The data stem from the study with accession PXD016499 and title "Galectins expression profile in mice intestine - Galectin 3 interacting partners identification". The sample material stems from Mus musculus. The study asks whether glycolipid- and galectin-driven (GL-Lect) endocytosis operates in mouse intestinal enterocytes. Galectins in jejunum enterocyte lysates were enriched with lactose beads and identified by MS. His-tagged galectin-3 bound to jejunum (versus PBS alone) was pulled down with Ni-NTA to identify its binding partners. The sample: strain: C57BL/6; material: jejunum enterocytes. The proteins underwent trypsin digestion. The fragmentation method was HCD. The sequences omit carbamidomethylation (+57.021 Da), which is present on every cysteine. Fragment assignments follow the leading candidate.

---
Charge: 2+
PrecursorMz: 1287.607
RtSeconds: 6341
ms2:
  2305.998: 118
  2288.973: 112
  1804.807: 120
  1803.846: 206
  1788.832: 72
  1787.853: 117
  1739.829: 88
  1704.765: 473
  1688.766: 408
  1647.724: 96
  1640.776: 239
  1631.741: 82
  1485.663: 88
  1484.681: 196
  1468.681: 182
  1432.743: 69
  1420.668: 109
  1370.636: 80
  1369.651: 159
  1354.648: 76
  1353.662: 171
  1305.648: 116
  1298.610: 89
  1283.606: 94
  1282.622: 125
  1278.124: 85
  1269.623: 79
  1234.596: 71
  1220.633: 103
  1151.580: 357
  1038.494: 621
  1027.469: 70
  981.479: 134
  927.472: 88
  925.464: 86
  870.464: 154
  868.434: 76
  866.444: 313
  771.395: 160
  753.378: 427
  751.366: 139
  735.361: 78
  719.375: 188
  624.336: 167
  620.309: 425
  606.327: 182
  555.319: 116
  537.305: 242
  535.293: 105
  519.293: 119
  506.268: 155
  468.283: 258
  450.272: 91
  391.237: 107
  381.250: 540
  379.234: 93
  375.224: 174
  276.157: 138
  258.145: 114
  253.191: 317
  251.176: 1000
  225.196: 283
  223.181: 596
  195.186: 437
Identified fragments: 276.157: y2 +EK, 375.224: y3 +V, 506.268: y4 +M, 620.309: y5 +N, 719.375: y6 +V, 866.444: y7 +F, 981.479: y8 +D, 1038.494: y9 +G, 1151.580: y10 +L, 1298.610: y11 +M[+15.9949], 1369.651: y12 +A, 1484.681: y13 +D, 1647.724: y14 +Y, 1704.765: y15 +G, 1803.846: y16 +V, 253.191: b2 +[+26.0157]-IL, 381.250: b3 +Q, 468.283: b4 +S, 555.319: b5 +S, 771.395: b7 +SE, 870.464: b8 +V, 927.472: b9 +G, 258.145: y2-H2O, 1305.648: y12-CH4SO, 1640.776: y15-CH4SO, 1739.829: y16-CH4SO, 450.272: b4-H2O, 537.305: b5-H2O, 624.336: b6-H2O, 753.378: b7-H2O, 225.196: a2
Suggested sequence: [+26.0157]-ILQSSSEVGYDAM[+15.9949]LGDFVNMVEK
Conf.: 90%
Modifications: an acetaldehyde adduct on the N-terminus and oxidation on M13
Theoretical neutral mass: 2573.2029 Da